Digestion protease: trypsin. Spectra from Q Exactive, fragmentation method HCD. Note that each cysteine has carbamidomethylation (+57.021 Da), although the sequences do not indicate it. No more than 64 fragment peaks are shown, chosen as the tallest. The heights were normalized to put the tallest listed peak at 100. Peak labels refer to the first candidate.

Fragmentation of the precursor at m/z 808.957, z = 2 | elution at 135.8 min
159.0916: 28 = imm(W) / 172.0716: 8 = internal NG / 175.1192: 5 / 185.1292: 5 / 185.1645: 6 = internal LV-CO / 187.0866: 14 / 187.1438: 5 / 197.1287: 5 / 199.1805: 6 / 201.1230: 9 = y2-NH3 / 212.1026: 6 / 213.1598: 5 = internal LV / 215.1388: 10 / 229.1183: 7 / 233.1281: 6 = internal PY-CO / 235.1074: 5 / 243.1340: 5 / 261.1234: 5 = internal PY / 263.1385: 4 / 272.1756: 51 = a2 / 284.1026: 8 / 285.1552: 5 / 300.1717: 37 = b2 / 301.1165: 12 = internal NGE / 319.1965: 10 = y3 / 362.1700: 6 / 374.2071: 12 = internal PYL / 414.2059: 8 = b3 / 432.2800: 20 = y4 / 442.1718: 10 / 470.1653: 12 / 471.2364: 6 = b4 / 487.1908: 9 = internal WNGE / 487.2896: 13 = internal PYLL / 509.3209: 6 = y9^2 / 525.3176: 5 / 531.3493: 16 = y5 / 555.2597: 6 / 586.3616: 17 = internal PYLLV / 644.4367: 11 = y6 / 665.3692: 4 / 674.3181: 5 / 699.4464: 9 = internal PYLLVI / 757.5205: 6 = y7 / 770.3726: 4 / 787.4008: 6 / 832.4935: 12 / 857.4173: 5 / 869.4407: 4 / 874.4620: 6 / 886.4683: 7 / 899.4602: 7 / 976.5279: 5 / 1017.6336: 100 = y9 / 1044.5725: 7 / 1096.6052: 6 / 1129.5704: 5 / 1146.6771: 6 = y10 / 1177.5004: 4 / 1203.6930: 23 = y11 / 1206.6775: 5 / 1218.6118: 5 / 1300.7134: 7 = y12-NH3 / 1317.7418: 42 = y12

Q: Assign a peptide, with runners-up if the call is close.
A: IWNGEPYLLVITAK - firm, 99%
Probably co-isolated: ITVDHVYAFTAITYPNVYVLK [z=3] - b2 215.1388, y7 832.4935, b8 899.4602, y9 1096.6052, b11 1218.6118